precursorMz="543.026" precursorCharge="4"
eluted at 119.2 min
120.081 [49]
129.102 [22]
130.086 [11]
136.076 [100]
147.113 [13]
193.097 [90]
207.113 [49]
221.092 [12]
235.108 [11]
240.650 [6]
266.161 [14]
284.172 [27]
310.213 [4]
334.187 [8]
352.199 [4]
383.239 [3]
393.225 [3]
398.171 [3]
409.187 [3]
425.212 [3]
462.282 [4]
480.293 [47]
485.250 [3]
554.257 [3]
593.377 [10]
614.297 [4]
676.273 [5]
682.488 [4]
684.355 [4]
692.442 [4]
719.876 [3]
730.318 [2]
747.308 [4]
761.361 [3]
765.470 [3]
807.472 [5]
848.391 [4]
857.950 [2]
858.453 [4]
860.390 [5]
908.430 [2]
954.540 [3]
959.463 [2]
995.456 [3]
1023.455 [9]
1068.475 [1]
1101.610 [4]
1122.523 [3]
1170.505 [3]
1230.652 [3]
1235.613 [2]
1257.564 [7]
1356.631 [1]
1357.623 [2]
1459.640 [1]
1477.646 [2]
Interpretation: GYSFYLAHEFFDVLPVHK, probability 99%
PTMs: none | Elemental formula: C107H145N23O26 | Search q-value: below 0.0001 | Protein: Protein arginine methyltransferase NDUFAF7, mitochondrial (NDUFAF7, Q7L592) | Protein positions: 208-225 | Species: Homo sapiens | Neutral mass: 2168.075 Da | Order not fixed by the main ion series: G1-Y2, S3-F4, Y5-L6
Ions assigned: Imm-F (120.08), y1-H2O (129.10), y1-NH3 (130.09), Imm-Y (136.08), y1 (147.11), a2 (193.10), int SF-CO (207.11), b2 (221.09), int SF (235.11), y4++ (240.65), y2-H2O (266.16), y2 (284.17), int VLP (310.21), int PVH (334.19), y3 (383.24), int YSF (398.17), y4-H2O (462.28), y4 (480.29), int YLAH (485.25), y5 (593.38), y11++ (684.36), y6 (692.44), y12++ (719.88), b12-H2O++ (730.32), y7 (807.47), y14++ (857.95), y14++ 13C (858.45), y8 (954.54), b9 (1068.48), y9 (1101.61), y10 (1230.65), b12-H2O (1459.64), b12 (1477.65)

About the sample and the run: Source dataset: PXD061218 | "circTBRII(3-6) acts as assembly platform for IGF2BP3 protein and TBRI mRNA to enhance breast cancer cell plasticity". Sample organism: Homo sapiens. The sample: strain: MDA-MB-231; material: cell lysate; extract: RNA pull-down with biotinylated antisense probe, on-bead tryptic digest. Digestion enzyme: trypsin. Precursors were fragmented using HCD; instrument: Orbitrap Exploris 480.